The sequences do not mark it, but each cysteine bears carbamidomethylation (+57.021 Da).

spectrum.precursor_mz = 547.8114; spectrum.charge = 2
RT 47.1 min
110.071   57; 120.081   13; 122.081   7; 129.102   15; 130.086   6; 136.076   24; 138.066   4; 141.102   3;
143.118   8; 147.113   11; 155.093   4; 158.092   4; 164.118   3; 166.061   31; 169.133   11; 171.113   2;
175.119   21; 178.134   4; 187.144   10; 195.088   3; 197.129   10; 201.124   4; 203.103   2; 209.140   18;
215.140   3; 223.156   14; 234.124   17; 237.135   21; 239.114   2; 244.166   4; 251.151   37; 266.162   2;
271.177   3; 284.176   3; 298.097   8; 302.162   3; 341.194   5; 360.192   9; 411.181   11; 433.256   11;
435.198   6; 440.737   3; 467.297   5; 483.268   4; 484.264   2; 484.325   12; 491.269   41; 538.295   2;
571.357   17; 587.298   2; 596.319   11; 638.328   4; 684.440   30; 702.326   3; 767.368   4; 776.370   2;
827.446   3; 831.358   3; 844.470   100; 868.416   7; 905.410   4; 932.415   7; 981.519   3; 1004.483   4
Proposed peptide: IHCISPVIR
Certainty: secure, 99%
Modified residues: only the fixed ones | Chemical formula: C48H83N15O12S | Calculated monoisotopic mass: 1093.6066 Da | Intensity explained: 55% | Protein: Carbon monoxide dehydrogenase (GQ588_00915, A0A857DEU4) | Organism: Dehalobacter restrictus
Fragment matches: {"y1": 175.12, "y4": 484.33, "y5": 571.36, "y6": 684.44, "y7": 844.47, "y8++": 491.27, "b2": 251.15, "b3": 411.18, "y1-NH3": 158.09, "y2-NH3": 271.18, "y4-NH3": 467.30, "y7-NH3": 827.45, "a2": 223.16, "internal PV-CO": 169.13, "internal PV": 197.13, "internal IS": 201.12, "internal HC": 298.10, "Imm-H": 110.07}
Probably mixed in: HVPVYITEDM(+15.99)VGHK, charge 3, m/z 547.61; its peaks: y1 147.11, b2 237.14, y3 341.19, b4 433.26, y5 587.30, b5 596.32, y6 702.33, y8 932.42

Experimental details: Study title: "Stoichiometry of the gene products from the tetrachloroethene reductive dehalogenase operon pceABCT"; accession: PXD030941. Material from Dehalobacter restrictus was analysed. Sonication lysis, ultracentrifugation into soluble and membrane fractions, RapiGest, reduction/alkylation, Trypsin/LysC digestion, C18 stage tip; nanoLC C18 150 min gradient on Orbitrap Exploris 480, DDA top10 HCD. Protease for the digest: trypsin. Mass spectrometer Orbitrap Exploris 480, fragmentation HCD.